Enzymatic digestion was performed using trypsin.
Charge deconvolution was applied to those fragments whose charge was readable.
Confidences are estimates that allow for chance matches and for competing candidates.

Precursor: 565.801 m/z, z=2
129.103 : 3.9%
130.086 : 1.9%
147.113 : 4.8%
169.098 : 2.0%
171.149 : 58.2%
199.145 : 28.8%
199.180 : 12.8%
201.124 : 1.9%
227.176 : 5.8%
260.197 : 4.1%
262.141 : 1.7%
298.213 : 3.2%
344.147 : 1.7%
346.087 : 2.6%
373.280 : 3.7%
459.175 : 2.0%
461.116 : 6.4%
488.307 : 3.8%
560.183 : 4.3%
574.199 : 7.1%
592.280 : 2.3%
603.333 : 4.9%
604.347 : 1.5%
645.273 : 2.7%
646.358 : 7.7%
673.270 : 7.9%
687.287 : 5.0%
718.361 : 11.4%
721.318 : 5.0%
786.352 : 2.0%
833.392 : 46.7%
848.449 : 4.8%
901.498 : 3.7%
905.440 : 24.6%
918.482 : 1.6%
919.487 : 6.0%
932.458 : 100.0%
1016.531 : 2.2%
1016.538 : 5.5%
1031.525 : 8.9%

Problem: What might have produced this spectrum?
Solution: VVVDDDDLLK [near certain, 99%]

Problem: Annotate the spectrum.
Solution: 129.103 (y1-H2O), 130.086 (y1-NH3), 147.113 (y1), 171.149 (a2), 199.145 (b2), 199.180 (int(LL-CO)), 227.176 (int(LL)), 260.197 (y2), 298.213 (b3), 344.147 (int(DDL)), 346.087 (int(DDD)), 373.280 (y3), 459.175 (int(DDDL)), 461.116 (int(DDDD)), 488.307 (y4), 603.333 (y5), 718.361 (y6), 833.392 (y7), 932.458 (y8), 1031.525 (y9)

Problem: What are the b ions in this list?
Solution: b2 and b3.

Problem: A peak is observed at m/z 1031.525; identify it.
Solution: m/z 1031.525 is identified as y9, representing the last 9 residues (VVDDDDLLK), charge 1+.